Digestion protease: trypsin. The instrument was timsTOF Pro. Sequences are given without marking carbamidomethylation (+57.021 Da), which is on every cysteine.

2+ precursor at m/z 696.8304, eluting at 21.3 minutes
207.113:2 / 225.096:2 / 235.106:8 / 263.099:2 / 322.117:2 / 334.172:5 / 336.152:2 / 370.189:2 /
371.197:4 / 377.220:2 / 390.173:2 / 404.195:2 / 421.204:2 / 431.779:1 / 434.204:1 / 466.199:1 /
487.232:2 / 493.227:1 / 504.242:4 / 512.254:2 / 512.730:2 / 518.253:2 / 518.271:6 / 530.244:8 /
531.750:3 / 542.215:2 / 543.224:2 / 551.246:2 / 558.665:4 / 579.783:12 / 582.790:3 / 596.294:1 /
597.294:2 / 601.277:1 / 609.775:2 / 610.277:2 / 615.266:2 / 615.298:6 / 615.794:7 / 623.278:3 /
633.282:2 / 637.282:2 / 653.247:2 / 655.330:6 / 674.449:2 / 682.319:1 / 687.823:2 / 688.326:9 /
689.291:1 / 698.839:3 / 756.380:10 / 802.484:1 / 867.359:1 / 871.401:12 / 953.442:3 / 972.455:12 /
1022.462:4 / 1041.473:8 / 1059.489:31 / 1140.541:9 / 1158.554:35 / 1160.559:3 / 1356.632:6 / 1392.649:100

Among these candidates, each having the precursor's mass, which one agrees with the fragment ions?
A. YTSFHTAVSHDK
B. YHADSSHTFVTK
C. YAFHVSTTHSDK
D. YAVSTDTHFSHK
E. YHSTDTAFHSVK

Choice D (YAVSTDTHFSHK).

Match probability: 99%
Fragment matches: a2 = 207.113 | int. SH = 225.096 | b2 = 235.106 | b3 = 334.172 | y3 = 371.197 | b4 = 421.204 | b5-H2O = 504.242 | y4 = 518.271 | y9 2+ = 530.244 | y10 2+ = 579.783 | y11 2+ = 615.298 | y11 2+ M+1 = 615.794 | b6 = 637.282 | y5 = 655.330 | precursor-H2O 2+ = 687.823 | precursor-NH3 2+ = 688.326 | y6 = 756.380 | y7 = 871.401 | y8 = 972.455 | b9 = 1022.462 | y9-H2O = 1041.473 | y9 = 1059.489 | y10-H2O = 1140.541 | y10 = 1158.554 | precursor = 1392.649